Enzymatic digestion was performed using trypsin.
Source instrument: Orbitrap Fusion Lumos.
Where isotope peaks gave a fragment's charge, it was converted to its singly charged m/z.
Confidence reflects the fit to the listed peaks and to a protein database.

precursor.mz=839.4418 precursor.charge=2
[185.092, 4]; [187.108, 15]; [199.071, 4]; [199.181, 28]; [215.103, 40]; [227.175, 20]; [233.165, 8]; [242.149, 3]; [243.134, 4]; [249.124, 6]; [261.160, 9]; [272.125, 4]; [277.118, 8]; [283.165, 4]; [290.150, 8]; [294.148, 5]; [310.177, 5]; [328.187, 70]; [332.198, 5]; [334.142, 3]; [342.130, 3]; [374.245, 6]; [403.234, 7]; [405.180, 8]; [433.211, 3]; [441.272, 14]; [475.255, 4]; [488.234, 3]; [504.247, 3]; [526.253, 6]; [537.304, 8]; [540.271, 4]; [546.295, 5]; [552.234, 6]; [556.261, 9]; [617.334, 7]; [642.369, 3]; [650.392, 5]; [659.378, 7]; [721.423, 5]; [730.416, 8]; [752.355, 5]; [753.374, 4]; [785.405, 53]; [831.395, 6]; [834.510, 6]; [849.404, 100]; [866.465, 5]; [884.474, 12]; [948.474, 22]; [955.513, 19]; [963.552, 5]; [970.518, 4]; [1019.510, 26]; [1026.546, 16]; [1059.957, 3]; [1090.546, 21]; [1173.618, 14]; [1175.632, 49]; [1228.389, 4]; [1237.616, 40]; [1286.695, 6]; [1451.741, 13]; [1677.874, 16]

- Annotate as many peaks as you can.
  185.092 int PS; 187.108 a2+; 199.181 int LI-CO; 215.103 b2+; 227.175 int LI; 233.165 int IF-CO; 242.149 int AAV; 243.134 int IE; 261.160 int IF; 290.150 int FAA; 294.148 y2+; 310.177 b3-H2O+; 328.187 b3+; 332.198 int IFA; 374.245 int LIF; 403.234 int IFAA; 405.180 y3-H2O+; 441.272 b4+; 488.234 y4-CH4SO+; 552.234 y4+; 556.261 int PSIEE; 659.378 b6+; 730.416 b7+; 752.355 y6+; 785.405 y7-CH4SO+; 831.395 y7-H2O+; 849.404 y7+; 884.474 y8-CH4SO+; 948.474 y8+; 955.513 y9-CH4SO+; 1019.510 y9+; 1026.546 y10-CH4SO+; 1090.546 y10+; 1173.618 y11-CH4SO+; 1237.616 y11+; 1286.695 y12-CH4SO+; 1677.874 prec+

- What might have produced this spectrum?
  DVLIFAAVPSIEEM(ox)K
Estimated confidence: near certain, 99%

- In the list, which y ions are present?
  y2, y4, y6, y7, y8, y9, y10 and y11.